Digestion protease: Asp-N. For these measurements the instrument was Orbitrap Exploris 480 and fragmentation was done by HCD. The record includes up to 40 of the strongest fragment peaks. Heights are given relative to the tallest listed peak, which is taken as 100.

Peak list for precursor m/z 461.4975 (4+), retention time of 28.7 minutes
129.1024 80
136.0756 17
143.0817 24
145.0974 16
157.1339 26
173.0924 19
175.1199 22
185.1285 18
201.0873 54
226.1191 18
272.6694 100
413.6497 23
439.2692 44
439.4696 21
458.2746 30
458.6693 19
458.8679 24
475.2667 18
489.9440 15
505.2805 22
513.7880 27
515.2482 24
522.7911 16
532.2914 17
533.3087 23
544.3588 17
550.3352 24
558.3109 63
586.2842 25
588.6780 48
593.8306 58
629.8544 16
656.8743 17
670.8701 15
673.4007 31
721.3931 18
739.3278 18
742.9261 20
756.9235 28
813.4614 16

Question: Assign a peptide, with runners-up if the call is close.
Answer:
1) DKAAEAAAAENKEIQKR: near certain, 99%

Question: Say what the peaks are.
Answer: 175.1199 (y1) | 544.3588 (y4) | 673.4007 (y5) | 458.2746 (y7²⁺) | 522.7911 (y8²⁺) | 558.3109 (y9²⁺) | 593.8306 (y10²⁺) | 515.2482 (b5) | 586.2842 (b6) | 513.7880 (y8-H2O²⁺) | 226.1191 (b2-H2O)

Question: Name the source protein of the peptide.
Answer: BRCA2-interacting transcriptional repressor EMSY (LOC113493186, A0A7E5VEX5), residues 114 to 130.